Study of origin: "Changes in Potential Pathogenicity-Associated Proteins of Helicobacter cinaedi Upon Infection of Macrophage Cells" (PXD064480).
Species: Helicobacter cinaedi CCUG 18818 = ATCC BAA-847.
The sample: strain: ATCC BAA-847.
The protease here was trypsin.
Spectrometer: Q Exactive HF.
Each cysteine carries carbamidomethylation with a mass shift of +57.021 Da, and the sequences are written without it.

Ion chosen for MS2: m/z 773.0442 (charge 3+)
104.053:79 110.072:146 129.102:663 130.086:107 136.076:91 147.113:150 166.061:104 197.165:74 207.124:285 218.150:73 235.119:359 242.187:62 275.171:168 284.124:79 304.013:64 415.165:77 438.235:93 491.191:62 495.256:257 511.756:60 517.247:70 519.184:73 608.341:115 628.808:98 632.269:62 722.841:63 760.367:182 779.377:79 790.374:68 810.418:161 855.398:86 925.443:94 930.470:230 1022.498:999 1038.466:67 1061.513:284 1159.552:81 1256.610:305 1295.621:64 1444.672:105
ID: KLCDSGVIGMPHPDAMIGYGAK (very high)
Calculated mass: 2316.1065 Da; Precursor mass error: +1.9 ppm; Share of listed intensity explained: 92%; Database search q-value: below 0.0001; Neutral mass: 2316.111 Da; Order taken from the database: K1-L2, C3-D4, S5-V7, A15-M16
Peak labels:
1022.498,y10
129.102,y1-H2O
235.119,int PH
1256.610,y12
207.124,int PH-CO
1061.513,b10
495.256,y5
930.470,b9
760.367,b7
275.171,y3
810.418,y8
147.113,y1
110.072,immonium H
608.341,y6
130.086,y1-NH3
1444.672,y14
628.808,y12++
925.443,y9
438.235,y4
136.076,immonium Y
855.398,b16++
1159.552,y11
284.124,int PDA
779.377,y15++
104.053,immonium M
415.165,int PDAM
218.150,y2
517.247,b4
1038.466,y20++
1295.621,b12
722.841,y14++
242.187,b2
511.756,y10++